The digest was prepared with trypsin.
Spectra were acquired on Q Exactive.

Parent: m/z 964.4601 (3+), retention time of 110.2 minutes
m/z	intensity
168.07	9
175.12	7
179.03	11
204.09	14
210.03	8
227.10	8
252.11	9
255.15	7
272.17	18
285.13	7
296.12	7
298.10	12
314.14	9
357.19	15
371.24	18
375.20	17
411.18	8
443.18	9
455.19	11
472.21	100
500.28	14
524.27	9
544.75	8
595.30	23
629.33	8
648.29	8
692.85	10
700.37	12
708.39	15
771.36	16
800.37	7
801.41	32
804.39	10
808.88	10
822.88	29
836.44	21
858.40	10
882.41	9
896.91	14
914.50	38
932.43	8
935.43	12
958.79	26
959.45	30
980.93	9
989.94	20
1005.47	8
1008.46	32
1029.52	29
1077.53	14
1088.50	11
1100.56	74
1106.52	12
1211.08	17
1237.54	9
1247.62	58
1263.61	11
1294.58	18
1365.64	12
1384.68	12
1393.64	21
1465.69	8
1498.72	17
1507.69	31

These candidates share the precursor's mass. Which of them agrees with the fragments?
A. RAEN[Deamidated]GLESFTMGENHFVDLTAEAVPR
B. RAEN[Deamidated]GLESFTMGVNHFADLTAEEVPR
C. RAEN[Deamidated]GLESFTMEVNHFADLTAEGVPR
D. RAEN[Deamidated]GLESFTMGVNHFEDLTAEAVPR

Choose B, RAEN[Deamidated]GLESFTMGVNHFADLTAEEVPR. b and y ions with a match: 11 for A, 24 for B, 12 for C and 19 for D.

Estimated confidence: 98%
Identified fragments:
mz,ion
472.21,b4
1100.56,y10
1247.62,y11
914.50,y8
801.41,y7
1507.69,b14
1029.52,y9
822.88,b15^2
958.79,precursor-17^3
1393.64,b13
272.17,y2
1294.58,b12
371.24,y3
1498.72,y13
771.36,b7
357.19,b3
500.28,y4
1365.64,a13
700.37,y6
1384.68,y12
455.19,b4-17
1088.50,b10-18
692.85,y12^2
858.40,b8
1237.54,b11
980.93,b18-17^2
252.11,int NH
1005.47,b9
544.75,b10-18^2
629.33,y5
285.13,int HF
255.15,y2-17
175.12,y1